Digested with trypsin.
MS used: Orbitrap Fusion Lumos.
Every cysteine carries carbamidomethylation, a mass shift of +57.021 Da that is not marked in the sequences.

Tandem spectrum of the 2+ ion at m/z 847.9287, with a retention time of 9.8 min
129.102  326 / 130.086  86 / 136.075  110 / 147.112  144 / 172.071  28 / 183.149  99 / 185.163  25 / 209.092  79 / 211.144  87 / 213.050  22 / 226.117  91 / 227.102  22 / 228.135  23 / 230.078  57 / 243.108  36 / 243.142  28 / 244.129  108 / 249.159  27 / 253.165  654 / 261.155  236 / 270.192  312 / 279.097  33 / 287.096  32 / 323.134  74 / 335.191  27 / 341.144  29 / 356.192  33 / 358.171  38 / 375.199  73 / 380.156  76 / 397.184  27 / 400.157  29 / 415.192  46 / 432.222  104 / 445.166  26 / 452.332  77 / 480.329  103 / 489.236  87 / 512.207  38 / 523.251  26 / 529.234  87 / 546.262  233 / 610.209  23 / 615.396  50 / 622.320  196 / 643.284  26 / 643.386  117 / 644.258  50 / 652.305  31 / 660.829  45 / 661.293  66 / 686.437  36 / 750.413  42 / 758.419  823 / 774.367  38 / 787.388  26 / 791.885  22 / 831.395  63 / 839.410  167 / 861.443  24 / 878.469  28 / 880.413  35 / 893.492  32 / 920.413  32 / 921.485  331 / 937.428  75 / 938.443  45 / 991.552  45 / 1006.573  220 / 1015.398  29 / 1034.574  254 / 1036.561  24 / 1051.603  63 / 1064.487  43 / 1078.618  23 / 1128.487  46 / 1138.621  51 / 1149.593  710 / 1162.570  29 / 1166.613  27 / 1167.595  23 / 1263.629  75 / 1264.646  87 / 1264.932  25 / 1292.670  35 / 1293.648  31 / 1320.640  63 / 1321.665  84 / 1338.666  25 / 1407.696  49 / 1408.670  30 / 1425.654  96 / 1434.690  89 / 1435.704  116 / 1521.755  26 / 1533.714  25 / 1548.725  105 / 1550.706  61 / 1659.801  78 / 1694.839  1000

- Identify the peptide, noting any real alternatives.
  LRPIYDYLDNGNNK
Confidence: 99%
Close rivals: none close

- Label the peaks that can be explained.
  129.10,y1-H2O
130.09,y1-NH3
136.08,imm. Y
147.11,y1
172.07,int NG
183.15,int PI-CO
211.14,int PI
230.08,int DN
244.13,y2-NH3
253.17,b2-NH3
261.16,y2
270.19,b2
279.10,int YD
287.10,int DNG
358.17,y3-NH3
375.20,y3
400.16,int NGNN
415.19,y4-NH3
432.22,y4
452.33,a4
480.33,b4
489.24,int PIYD
529.23,y5-NH3
546.26,y5
615.40,a5
643.28,y6-H2O
643.39,b5
644.26,y6-NH3
660.83,b11++
661.29,y6
758.42,b6
774.37,y7
839.41,parent-NH3++
893.49,a7
920.41,y8-NH3
921.49,b7
937.43,y8
1006.57,a8
1034.57,b8
1149.59,b9
1263.63,b10
1320.64,b11
1425.65,y12
1434.69,b12
1435.70,b12 13C
1548.73,b13
1694.84,parent

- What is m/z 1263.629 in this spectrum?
  Ion: b10. m/z: 1263.629. Corresponds to the first 10 residues (LRPIYDYLDN), charge 1+.